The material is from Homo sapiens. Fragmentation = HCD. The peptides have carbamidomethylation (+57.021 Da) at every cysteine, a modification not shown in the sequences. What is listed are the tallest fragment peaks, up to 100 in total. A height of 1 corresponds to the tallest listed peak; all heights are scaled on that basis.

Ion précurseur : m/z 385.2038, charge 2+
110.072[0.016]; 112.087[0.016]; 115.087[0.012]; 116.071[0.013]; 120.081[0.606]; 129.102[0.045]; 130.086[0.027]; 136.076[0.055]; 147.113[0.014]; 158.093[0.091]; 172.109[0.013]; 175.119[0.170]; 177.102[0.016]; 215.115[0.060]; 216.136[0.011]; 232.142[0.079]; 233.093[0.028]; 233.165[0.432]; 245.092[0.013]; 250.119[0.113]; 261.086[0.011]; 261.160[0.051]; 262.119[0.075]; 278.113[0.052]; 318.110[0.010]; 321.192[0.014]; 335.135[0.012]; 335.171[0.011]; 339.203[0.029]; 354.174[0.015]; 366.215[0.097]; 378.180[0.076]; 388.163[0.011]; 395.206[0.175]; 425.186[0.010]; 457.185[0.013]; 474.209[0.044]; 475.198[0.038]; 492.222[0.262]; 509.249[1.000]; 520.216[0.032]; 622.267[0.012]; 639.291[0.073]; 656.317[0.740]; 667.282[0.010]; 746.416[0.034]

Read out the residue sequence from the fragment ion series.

Given a precursor m/z of 385.2038 and a charge of 2+, the neutral mass equals 768.393 Da.

y series read C-terminus first; origin at water plus a proton (19.018):
y1 175.119: +156.101 = R
y2 232.142: +57.023 = G
y3 395.206: +163.064 = Y
y4 509.249: +114.043 = N
y5 656.317: +147.068 = F
Subtracting the last y ion from MH+: 113.08 = L/I

It matches IFNYGR, which is 768.392 Da by calculation. Caveat: nothing in these steps tells L from I.

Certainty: very strong, 99%
Assigned peaks: 509.25 y4, 656.32 y5, 120.08 imm F, 233.17 a2, 492.22 y4-17, 395.21 y3, 175.12 y1, 250.12 int NY-28, 158.09 y1-17, 232.14 y2, 378.18 y3-17, 262.12 int FN, 639.29 y5-17, 215.12 y2-17, 136.08 imm Y, 278.11 int NY, 261.16 b2, 112.09 imm R-17, 335.14 int NYG, 425.19 int FNY